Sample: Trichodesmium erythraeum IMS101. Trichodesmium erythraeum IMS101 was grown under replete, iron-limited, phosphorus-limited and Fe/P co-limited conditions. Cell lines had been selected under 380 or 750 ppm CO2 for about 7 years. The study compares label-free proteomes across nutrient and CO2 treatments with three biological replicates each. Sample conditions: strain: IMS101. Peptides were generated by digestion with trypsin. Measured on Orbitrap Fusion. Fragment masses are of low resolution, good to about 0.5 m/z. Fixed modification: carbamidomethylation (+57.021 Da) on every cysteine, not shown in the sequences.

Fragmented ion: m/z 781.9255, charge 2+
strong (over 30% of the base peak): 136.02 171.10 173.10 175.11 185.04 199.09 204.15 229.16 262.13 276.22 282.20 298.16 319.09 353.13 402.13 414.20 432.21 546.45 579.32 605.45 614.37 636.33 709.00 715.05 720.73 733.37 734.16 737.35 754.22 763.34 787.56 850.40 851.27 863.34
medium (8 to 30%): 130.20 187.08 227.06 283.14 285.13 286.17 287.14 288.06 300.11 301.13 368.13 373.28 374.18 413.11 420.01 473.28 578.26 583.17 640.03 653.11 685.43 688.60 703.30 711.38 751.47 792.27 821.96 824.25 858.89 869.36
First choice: VVTEGNLITGFIN[+0.9840]GK
Chance of being right: 0.99
Lower-ranked matches: n/a
Formula: C70H115N17O23
Theoretical neutral mass: 1561.8352 Da
Share of listed intensity explained: 31%
Backbone bonds with an ion: 9 of 14
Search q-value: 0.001
Protein's organism: Trichodesmium erythraeum
Order taken from the database: E4-L7, G14-K15
Ion assignments:
y2	204.15
y3	319.09
y4	432.21
y5	579.32
y6	636.33
y7	737.35
y8	850.40
b2	199.09
b3	300.11
y2-17	187.08
y3-18	301.13
y4-18	414.20
b6-17	583.17
a2	171.10